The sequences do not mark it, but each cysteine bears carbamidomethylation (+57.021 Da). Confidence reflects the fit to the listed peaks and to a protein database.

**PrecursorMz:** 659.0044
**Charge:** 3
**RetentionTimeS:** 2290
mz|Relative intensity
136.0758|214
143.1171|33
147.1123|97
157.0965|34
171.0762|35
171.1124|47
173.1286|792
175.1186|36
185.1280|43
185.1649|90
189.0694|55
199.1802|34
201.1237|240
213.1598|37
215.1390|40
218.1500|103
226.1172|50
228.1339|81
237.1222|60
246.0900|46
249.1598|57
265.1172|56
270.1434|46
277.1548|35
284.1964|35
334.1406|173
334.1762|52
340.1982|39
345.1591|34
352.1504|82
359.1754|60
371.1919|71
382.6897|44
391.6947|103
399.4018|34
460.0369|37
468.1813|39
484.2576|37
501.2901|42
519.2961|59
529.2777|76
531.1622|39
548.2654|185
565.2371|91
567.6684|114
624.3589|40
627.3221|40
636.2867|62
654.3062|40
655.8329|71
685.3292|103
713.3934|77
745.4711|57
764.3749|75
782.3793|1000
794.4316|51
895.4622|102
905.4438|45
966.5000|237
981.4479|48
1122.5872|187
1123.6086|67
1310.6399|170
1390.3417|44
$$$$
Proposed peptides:
1. TVSTYLGMGVAIPHGTGDAK | very high, 99%
Precursor mass error: +1.7 ppm
Bond coverage: 11 of 19
Taxon: Anaerostipes caccae
Precursor neutral mass: 1973.991 Da
Order taken from the database: T1-V2, S3-L6, G9-V10, G15-D18
Ions assigned: 136.0758 imm. Y; 143.1171 internal-LG-CO; 147.1123 y1; 157.0965 internal-GV; 171.1124 internal-LG; 173.1286 a2; 185.1280 internal-AI; 189.0694 internal-GM; 201.1237 b2; 218.1500 y2; 228.1339 internal-GVA; 237.1222 y5-H2O++; 246.0900 internal-GMG; 249.1598 internal-YL-CO; 265.1172 internal-TY; 270.1434 b3-H2O; 277.1548 internal-YL; 284.1964 internal-VAI; 334.1406 internal-STY-H2O; 334.1762 internal-YLG; 345.1591 internal-GMGV; 352.1504 internal-STY; 359.1754 internal-LGMG; 371.1919 b4-H2O; 382.6897 y8-H2O++; 391.6947 y8++; 548.2654 y6; 565.2371 internal-PHGTGD; 627.3221 y13++; 655.8329 y14++; 685.3292 y7; 764.3749 y8-H2O; 782.3793 y8; 895.4622 y9; 966.5000 y10; 1122.5872 y12; 1310.6399 y14

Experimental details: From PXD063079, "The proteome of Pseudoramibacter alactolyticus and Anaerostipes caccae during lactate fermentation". Organisms in this study: Anaerostipes caccae and Pseudoramibacter alactolyticus. Sample details: material: cells; time: mid-exponential phase. Proteolytic enzyme: trypsin. Fragmentation: HCD; instrument: Q Exactive.